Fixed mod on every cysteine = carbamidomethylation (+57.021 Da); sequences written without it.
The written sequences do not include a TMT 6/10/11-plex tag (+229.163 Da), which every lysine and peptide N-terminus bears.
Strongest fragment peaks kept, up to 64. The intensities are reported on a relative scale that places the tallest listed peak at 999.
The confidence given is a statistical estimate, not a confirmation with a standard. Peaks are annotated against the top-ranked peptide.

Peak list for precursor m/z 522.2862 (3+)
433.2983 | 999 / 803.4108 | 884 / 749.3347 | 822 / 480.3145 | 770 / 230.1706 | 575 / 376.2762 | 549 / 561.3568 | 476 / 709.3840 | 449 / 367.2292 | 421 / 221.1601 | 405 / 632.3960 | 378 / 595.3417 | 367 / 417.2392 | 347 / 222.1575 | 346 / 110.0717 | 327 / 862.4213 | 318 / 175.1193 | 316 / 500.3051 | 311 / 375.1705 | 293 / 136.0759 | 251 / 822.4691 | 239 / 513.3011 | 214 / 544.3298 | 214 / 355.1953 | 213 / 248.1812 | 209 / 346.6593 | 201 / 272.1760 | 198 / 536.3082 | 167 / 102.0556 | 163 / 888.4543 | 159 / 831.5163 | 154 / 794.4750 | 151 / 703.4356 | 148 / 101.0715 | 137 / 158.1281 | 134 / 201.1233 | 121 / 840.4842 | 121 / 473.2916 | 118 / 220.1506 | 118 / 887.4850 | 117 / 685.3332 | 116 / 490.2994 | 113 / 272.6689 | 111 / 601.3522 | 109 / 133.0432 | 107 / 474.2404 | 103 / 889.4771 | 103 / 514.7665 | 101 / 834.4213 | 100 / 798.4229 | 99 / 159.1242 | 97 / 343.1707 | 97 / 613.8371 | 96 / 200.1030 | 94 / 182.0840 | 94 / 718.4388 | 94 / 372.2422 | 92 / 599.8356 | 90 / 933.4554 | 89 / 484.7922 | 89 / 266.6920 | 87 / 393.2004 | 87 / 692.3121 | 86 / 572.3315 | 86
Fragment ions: 376.2762 = y1 +K | 433.2983 = y2 +G | 561.3568 = y3 +Q | 632.3960 = y4 +A | 703.4356 = y5 +A | 692.3121 = b4 | 749.3347 = b5 +G | 862.4213 = b6 +L | 933.4554 = b7 +A | 544.3298 = y3-NH3 | 272.6689 = y3-NH3++ | 685.3332 = b5-CH4SO | 798.4229 = b6-CH4SO | 834.4213 = a6 | 101.0715 = imm. Q | 102.0556 = imm. E | 230.1706 = tag ion
Candidate: AEM[Oxidation]N[Deamidated]GLAAQGK - high
Modifications: oxidation on M3 and deamidation on N4 | Theoretical neutral mass: 1563.8332 Da | Bond coverage: 7 of 10 | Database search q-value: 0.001 | Source protein: Fructose-bisphosphate aldolase C (Aldoc, P09117) | Protein positions: 332-342 | Protein's organism: Rattus norvegicus | Stretches of unproven order: A1-N4

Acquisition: Sample organism: Rattus norvegicus. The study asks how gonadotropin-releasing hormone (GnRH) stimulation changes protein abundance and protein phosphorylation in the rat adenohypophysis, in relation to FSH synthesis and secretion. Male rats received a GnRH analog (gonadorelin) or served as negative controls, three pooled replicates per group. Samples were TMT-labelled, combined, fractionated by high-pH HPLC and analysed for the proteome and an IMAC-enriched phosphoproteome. The sample: material: adenohypophysis; multiplexed conditions: negative control and GnRH (gonadorelin) treated. The protease used was trypsin. Instrument used: Q Exactive HF. Fragmentation used: HCD.